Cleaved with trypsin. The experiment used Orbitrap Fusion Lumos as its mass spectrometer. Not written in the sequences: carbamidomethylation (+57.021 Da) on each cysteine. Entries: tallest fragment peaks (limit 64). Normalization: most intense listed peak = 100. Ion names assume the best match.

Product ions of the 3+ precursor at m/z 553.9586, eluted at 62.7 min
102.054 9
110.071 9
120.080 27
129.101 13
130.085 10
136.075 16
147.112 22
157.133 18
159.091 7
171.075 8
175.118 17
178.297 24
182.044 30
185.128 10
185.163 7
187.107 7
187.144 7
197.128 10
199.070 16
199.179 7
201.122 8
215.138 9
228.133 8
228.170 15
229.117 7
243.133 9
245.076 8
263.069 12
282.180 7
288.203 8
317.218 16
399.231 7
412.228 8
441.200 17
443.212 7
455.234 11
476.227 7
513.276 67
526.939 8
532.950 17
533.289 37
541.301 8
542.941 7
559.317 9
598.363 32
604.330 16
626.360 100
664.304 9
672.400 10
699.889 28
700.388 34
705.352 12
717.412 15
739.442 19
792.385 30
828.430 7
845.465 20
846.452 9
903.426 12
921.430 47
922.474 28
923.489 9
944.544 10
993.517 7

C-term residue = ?
Lysine (K).

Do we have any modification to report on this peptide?
No reportable modification.

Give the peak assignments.
147.112  y1+ +K
705.352  y6+
792.385  y7+ +S
921.430  y8+ +E
399.231  b3+ +RIE
513.276  b4+ +N
626.360  b5+ +L
739.442  b6+ +L
129.101  y1-H2O+
130.085  y1-NH3+
228.170  y2-H2O+
903.426  y8-H2O+
598.363  a5+
102.054  immonium E
159.091  immonium W

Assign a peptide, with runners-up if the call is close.
RIENLLESGDWTVK [high]

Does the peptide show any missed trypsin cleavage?
1, on the C-terminal side of R1.

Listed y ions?
y1, y6, y7 and y8.

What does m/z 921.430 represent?
mz=921.430; ion=y8+; description=the last 8 residues (ESGDWTVK), charge 1+